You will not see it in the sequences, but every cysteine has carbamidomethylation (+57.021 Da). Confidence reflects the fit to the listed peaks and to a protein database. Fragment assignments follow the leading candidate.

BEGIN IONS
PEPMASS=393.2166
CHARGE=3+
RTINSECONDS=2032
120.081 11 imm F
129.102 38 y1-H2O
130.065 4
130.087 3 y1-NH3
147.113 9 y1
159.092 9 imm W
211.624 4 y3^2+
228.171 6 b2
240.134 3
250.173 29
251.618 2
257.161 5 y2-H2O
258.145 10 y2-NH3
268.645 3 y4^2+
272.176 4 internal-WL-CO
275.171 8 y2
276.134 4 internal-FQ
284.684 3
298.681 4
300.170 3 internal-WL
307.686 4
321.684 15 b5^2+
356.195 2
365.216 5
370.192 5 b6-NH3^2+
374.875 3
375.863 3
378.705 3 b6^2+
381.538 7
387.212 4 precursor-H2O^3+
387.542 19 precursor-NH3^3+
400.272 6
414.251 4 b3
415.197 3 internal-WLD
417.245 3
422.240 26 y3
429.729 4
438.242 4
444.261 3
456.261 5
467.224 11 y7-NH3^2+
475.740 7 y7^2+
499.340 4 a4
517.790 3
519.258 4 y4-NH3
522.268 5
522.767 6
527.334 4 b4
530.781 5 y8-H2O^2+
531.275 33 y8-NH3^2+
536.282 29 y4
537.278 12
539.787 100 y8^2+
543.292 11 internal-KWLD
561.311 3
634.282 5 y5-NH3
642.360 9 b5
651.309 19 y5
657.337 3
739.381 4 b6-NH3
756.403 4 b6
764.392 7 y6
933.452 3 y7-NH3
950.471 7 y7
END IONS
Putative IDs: {"VKWLDNFQK": "99%"}
Mods: none | Molecular formula: C56H84N14O14 | Calculated mass: 1176.6291 Da | Bond coverage: 8 of 8 | Measured neutral mass: 1176.628 Da

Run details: Conditions of this sample: run type: standard. Which fragmentation method? HCD. Origin: chemical peptide synthesis.